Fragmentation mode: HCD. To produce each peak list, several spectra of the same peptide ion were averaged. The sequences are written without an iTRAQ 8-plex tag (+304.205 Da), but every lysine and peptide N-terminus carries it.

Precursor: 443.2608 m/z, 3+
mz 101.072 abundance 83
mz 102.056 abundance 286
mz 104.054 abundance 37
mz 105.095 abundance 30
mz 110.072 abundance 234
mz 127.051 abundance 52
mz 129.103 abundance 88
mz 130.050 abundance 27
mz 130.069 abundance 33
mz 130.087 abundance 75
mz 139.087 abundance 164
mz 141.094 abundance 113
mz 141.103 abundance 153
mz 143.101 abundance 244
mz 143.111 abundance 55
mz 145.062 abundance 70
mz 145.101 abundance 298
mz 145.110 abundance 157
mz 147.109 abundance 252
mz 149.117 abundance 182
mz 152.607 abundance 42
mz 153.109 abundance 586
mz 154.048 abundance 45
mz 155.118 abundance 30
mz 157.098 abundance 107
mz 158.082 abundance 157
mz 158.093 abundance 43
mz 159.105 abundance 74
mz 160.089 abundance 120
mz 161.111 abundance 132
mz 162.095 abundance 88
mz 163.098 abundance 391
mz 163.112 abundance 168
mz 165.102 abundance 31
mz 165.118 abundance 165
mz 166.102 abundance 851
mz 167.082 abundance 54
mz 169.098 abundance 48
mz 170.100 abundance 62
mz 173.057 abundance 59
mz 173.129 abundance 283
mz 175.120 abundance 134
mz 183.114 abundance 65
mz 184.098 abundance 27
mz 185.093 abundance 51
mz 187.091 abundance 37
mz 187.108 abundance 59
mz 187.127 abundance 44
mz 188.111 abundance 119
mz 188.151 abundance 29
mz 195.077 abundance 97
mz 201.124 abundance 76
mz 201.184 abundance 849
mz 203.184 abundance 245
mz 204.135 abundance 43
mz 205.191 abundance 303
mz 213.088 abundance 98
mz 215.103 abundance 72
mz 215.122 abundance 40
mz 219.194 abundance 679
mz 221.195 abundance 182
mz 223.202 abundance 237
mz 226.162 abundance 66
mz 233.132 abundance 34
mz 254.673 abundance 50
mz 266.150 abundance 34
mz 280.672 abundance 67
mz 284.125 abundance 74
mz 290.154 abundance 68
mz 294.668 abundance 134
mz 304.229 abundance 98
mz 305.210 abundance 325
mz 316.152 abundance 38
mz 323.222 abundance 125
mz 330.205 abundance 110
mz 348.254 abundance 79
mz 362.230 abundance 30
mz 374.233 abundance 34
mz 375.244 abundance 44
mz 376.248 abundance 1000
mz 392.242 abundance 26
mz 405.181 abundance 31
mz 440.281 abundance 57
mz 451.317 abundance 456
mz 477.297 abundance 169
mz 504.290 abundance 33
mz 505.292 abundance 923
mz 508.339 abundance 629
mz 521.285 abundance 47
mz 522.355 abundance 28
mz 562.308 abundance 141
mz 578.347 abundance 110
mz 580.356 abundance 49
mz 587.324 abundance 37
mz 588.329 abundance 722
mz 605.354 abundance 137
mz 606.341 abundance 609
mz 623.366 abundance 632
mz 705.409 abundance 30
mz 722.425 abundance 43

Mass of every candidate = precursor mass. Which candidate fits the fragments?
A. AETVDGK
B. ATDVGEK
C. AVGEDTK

Answer A: AETVDGK.

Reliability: 0.99
Peak annotations: 102.056 immonium E; 226.162 y1++; 254.673 y2++; 305.210 intact tag; 316.152 internal TVD; 348.254 a1; 376.248 b1; 451.317 y1; 477.297 a2; 505.292 b2; 508.339 y2; 578.347 a3; 588.329 b3-H2O; 605.354 y3-H2O; 606.341 b3; 623.366 y3; 705.409 b4